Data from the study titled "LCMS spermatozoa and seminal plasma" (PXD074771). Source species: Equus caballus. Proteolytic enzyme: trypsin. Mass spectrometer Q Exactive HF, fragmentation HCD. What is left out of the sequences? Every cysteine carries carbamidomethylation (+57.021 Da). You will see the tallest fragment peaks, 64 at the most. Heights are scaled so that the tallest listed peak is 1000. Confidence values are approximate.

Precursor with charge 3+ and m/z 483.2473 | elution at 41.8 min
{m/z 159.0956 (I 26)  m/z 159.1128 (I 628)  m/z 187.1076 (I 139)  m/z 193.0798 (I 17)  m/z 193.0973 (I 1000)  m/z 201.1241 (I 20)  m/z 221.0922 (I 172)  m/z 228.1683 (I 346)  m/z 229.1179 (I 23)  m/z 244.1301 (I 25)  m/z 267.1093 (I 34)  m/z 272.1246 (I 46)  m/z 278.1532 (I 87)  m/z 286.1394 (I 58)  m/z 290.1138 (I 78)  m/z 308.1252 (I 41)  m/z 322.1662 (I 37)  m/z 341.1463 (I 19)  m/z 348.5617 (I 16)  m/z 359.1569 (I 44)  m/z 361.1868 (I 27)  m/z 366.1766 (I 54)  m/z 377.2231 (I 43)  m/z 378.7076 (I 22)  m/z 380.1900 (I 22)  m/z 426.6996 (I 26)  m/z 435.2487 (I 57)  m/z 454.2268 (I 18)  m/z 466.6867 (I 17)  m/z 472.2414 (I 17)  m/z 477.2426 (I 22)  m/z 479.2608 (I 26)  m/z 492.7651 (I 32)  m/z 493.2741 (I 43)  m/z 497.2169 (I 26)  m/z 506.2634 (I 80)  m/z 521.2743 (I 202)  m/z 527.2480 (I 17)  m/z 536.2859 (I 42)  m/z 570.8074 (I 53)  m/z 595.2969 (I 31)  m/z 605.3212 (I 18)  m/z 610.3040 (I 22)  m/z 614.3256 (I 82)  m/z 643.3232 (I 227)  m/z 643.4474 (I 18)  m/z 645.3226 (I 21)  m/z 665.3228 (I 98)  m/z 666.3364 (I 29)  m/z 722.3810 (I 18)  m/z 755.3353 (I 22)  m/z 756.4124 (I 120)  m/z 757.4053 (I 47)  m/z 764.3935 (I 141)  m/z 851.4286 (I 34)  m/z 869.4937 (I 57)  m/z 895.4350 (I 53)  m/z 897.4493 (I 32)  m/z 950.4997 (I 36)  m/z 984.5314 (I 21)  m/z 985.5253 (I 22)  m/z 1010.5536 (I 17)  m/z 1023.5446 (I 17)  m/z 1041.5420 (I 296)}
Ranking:
1. GYSVGDLLHEVMK (confidence 99%)
PTMs: none
Theoretical neutral mass: 1446.7177 Da
Precursor mass error: +1.6 ppm
Backbone bonds with an ion: 10 of 12
From protein: A-kinase anchoring protein 4 (AKAP4, F6Y5Z4)
Location: 809-821
Species: Equus caballus
Order not shown by the fragments: G1-Y2, M12-K13
Peak annotations:
mz,ion
278.1532,y2
377.2231,y3
506.2634,y4
643.3232,y5
322.1662,y5++
756.4124,y6
378.7076,y6++
869.4937,y7
435.2487,y7++
984.5314,y8
492.7651,y8++
1041.5420,y9
521.2743,y9++
570.8074,y10++
614.3256,y11++
221.0922,b2
308.1252,b3
605.3212,y11-H2O++
290.1138,b3-H2O
193.0973,a2
477.2426,prec-H2O+++
159.1128,int. SV-CO
187.1076,int. SV
201.1241,int. DL-CO
229.1179,int. DL
244.1301,int. SVG
267.1093,int. HE
272.1246,int. VGD
286.1394,int. GDL
359.1569,int. SVGD
366.1766,int. HEV
479.2608,int. DLLH
493.2741,int. LLHE
497.2169,int. HEVM